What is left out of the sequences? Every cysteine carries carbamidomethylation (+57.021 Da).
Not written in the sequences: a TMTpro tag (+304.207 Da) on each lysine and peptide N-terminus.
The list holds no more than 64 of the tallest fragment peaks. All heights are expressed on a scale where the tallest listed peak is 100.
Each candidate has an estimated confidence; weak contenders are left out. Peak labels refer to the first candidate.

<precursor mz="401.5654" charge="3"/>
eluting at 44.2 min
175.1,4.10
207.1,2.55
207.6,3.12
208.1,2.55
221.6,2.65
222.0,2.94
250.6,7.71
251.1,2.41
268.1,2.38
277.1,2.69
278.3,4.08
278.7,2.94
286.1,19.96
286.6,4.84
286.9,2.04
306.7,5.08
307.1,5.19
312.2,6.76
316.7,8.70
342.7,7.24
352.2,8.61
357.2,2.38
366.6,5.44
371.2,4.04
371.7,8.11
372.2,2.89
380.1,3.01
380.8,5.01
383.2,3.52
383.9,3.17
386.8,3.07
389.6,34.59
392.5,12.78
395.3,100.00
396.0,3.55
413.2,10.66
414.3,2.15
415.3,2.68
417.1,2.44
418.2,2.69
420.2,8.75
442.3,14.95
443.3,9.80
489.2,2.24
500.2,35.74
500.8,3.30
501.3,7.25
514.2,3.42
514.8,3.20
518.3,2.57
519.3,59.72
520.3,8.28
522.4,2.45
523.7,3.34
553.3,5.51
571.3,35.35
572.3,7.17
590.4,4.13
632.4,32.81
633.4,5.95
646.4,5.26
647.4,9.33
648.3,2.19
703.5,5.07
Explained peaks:
519.3 → b(2)
500.2 → y(4)
571.3 → y(5)
632.4 → b(3)
286.1 → y(5)++
392.5 → y(7)++
413.2 → y(3)
420.2 → b(1)
316.7 → b(3)++
352.2 → b(4)++
520.3 → b(2) M+1
250.6 → y(4)++
572.3 → y(5) M+1
312.2 → y(2)
633.4 → b(3) M+1
703.5 → b(4)
175.1 → y(1)
414.3 → y(3) M+1
Proposed sequence: DVLASTHR - secure, 99%
Elemental formula: C45[13C]7H88N14[15N]2O16; Precursor mass error: +0.3 ppm; Bond coverage: 7 of 7; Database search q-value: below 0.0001; Organism: Streptomyces formicae; Order taken from the database: none

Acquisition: Derived from Streptomyces formicae. Sample details: material: whole-cell biomass; medium: SFM agar; time: 5 days growth. Proteolysis was carried out with trypsin. The measurements used Orbitrap Eclipse as the mass spectrometer and CID for fragmentation. Fragment m/z values are accurate only to about 0.5.